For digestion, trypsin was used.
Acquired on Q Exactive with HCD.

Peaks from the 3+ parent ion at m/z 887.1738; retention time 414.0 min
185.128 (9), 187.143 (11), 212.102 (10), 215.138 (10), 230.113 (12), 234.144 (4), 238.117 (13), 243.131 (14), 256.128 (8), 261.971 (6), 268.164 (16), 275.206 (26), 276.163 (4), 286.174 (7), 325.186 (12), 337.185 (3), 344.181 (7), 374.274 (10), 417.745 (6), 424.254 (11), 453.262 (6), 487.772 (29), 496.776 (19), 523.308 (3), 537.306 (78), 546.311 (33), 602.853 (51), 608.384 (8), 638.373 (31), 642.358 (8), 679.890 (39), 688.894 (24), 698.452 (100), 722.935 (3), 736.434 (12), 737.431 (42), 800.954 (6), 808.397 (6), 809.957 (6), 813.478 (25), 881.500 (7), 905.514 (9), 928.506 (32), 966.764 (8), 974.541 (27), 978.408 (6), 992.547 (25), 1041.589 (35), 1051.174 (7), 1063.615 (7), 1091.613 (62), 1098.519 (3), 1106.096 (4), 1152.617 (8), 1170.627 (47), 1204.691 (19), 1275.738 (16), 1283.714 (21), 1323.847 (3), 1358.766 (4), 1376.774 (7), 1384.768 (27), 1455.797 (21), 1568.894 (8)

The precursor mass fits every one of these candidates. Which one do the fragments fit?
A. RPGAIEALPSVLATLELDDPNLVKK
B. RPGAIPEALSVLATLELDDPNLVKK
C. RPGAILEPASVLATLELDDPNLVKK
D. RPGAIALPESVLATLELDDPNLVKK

Final answer: C, RPGAILEPASVLATLELDDPNLVKK. Matched b and y ion counts: 25 for A, 25 for B, 28 for C and 25 for D.

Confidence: 99%
Assigned peaks:
698.452	y6+
537.306	b11-H2O++
1091.613	b11+
602.853	b12++
1170.627	y10+
737.431	b7+
679.890	b14-H2O++
1041.589	y9+
546.311	b11++
928.506	y8+
638.373	b13++
487.772	b10-H2O++
1384.768	y12+
974.541	b10-H2O+
275.206	y2+
992.547	b10+
813.478	y7+
688.894	b14++
1455.797	y13+
1283.714	y11+
496.776	b10++
1204.691	b12+
268.164	int(LAT-H2O)
1275.738	b13+
243.131	int(LE)
238.117	int(PAS-H2O)
325.186	int(PNL)
736.434	b15-H2O++
187.143	int(TL-CO)
424.254	int(PNLV)
215.138	int(TL)
212.102	int(PN)
374.274	y3+
905.514	b9+
185.128	int(AI)
256.128	int(PAS)
642.358	y11++
1568.894	y14+
608.384	b6+
1152.617	y10-H2O+
286.174	int(LAT)
881.500	p-NH3+++
1376.774	b14+
1063.615	a11+
344.181	int(TLE)
417.745	b8++
453.262	b9++
809.957	b16++
800.954	b16-H2O++
1358.766	b14-H2O+